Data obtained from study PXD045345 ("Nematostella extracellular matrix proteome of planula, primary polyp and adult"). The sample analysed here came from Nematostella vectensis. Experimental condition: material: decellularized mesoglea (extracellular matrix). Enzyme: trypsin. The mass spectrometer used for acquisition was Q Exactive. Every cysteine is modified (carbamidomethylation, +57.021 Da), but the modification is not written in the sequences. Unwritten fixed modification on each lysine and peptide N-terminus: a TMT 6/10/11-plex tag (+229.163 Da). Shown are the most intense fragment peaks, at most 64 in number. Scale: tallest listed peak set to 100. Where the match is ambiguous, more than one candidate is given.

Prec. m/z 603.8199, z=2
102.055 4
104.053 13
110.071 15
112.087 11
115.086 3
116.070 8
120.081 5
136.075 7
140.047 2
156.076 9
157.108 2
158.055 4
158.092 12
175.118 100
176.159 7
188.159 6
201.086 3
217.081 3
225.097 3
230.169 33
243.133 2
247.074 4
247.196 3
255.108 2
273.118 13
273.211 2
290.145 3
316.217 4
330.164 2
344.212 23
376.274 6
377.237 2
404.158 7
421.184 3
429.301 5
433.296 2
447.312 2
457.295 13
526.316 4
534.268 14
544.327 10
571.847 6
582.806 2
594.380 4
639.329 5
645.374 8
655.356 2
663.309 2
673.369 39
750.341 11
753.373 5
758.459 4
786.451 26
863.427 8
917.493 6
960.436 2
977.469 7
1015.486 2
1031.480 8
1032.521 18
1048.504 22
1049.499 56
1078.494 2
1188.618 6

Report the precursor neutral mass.
1205.625 Da, where the mass equals 2 times (m/z − 1.00728).

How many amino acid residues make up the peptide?
Length: 8 residues.

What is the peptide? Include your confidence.
NLSELMDR
Confidence in the match: very high
Other possibilities: none

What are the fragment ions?
175.118: y1 +R, 290.145: y2 +D, 421.184: y3 +M, 534.268: y4 +L, 663.309: y5 +E, 750.341: y6 +S, 863.427: y7 +L, 344.212: b1 +N, 457.295: b2 +L, 544.327: b3 +S, 673.369: b4 +E, 786.451: b5 +L, 917.493: b6 +M, 1032.521: b7 +D, 157.108: y1-H2O, 158.092: y1-NH3, 273.118: y2-NH3, 404.158: y3-NH3, 526.316: b3-H2O, 655.356: b4-H2O, 1015.486: b7-NH3, 316.217: a1, 429.301: a2, 645.374: a4, 758.459: a5, 217.081: internal SE, 243.133: internal EL, 247.074: internal MD, 330.164: internal LSE, 102.055: imm. E, 104.053: imm. M, 112.087: imm. R-NH3, 230.169: whole tag

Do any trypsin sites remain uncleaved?
None present.

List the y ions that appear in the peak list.
y1, y2, y3, y4, y5, y6 and y7.

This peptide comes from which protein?
Vacuolar protein sorting-associated protein 53 homolog (NEMVEDRAFT_v1g115608, A7SEW1), residues 410 to 417.